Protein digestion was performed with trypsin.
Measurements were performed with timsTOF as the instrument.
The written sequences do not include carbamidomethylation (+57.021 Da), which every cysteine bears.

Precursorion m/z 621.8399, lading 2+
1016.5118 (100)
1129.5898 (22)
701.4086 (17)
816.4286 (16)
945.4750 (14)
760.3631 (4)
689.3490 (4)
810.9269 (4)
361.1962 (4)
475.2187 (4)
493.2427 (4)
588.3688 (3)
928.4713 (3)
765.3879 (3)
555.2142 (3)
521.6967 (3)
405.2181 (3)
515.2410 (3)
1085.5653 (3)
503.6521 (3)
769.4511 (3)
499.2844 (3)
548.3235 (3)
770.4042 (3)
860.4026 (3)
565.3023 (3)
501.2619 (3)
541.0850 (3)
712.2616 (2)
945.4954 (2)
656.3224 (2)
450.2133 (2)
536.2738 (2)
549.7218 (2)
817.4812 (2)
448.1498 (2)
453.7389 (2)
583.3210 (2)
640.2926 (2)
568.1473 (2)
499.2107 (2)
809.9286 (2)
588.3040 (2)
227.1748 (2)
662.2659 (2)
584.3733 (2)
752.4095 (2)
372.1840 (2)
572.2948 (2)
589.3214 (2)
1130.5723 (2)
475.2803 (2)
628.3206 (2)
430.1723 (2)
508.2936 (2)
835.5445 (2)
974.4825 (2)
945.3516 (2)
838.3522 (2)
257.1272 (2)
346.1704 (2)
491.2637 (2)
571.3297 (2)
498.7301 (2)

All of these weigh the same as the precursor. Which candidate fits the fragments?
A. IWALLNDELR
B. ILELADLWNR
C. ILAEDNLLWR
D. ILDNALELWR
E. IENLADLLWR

Final answer: C, ILAEDNLLWR.

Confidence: confident, 99%
Peaks accounted for: 1016.5118 (y8+) | 1129.5898 (y9+) | 701.4086 (y5+) | 816.4286 (y6+) | 945.4750 (y7+) | 361.1962 (y2+) | 565.3023 (y9++) | 656.3224 (b6+) | 227.1748 (b2+)